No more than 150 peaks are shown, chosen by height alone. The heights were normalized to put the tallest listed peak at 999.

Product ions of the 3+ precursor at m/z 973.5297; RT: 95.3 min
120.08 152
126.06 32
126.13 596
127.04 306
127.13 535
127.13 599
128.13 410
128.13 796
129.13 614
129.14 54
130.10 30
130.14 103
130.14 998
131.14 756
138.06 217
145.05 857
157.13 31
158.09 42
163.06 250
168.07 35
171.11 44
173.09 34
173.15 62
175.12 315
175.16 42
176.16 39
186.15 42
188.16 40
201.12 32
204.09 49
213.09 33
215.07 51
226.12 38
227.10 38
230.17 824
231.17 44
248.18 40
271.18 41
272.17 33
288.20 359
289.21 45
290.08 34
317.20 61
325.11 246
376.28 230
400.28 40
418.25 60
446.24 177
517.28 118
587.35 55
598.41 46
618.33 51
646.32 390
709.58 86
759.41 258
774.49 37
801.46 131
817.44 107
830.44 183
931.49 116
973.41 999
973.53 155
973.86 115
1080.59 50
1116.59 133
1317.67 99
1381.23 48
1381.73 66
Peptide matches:
  (tmt)-SEAELATALSDK(tmt)QGLETEVAELR: 99%
Molecular formula: C119[13C]8H214N30[15N]2O45
Calculated monoisotopic mass: 2917.5650 Da
Precursor mass error: +0.8 ppm
Matched intensity: 69%
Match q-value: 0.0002
Residues whose order the peaks leave open: A8-D11, K12-Q13, G14-E16, T17-E18, V19-E21
Explained peaks: reporter at 126.13, reporter at 127.13, reporter at 127.13, reporter at 128.13, reporter at 128.13, reporter at 129.13, reporter at 129.14, reporter at 130.14, reporter at 130.14, reporter at 131.14, y1-NH3 at 158.09, internal GL at 171.11, internal AT at 173.09, y1 at 175.12, internal LS at 201.12, whole tag at 230.17, whole tag iso1 at 231.17, y2-NH3 at 271.18, y2 at 288.20, y2 iso1 at 289.21, b1 at 317.20, a2 at 418.25, b2 at 446.24, b3 at 517.28, y5 at 587.35, a4 at 618.33, b4 at 646.32, b5 at 759.41, y12 2+ at 801.46, y7 at 817.44, b6 at 830.44, b7 at 931.49, precursor 3+ at 973.53, precursor 3+ iso1 at 973.86, y18 2+ at 1080.59, y10 at 1116.59, b11 at 1317.67

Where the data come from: The biological source of the sample is Mus musculus. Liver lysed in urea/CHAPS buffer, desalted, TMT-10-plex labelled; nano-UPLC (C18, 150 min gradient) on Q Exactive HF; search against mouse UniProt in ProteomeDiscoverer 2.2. Experimental condition: material: liver. The protein sample was treated with trypsin for digestion. What were the spectra measured on? Q Exactive HF.